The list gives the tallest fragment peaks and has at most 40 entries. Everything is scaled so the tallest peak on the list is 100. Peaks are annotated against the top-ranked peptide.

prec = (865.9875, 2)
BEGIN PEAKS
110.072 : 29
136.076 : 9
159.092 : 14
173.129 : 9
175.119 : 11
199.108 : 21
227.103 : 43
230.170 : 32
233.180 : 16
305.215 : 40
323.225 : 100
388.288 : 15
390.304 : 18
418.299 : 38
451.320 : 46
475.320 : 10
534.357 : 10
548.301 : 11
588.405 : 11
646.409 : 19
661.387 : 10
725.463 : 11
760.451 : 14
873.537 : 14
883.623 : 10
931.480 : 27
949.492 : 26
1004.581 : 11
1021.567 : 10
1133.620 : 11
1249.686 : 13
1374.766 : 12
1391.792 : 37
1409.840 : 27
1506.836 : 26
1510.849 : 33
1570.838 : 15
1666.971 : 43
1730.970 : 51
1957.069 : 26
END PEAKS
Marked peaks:
y1 +K[TMTpro]	451.320
b1 +[TMTpro]-I	418.299
b3 +LD	646.409
b4 +N	760.451
b5 +L	873.537
b6 +M	1004.581
b7 +E	1133.620
y2-64	534.357
y6-64	1021.567
y8-64	1249.686
a1	390.304
precursor	1730.970
cleaved tag	305.215
Proposed sequence: [TMTpro]-ILDNLMEM[Oxidation]K[TMTpro]
Probability correct: 0.99
Other possibilities: nothing close
Elemental formula: C63[13C]14H133N13[15N]4O22S2
Theoretical neutral mass: 1729.9604 Da
Precursor error: +0.1 ppm
Intensity explained: 32%
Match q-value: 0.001
Residues the ladder does not order: L2-D3

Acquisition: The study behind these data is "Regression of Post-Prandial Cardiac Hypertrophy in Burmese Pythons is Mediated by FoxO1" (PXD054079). This one is from Python bivittatus. Experimental condition: material: heart ventricle tissue; mixed: pooled feeding timepoints (TMT multiplex). The peptides come from proteins digested with trypsin. Measured on Q Exactive HF-X. The software merged each recognised isotope cluster into one peak at charge 1.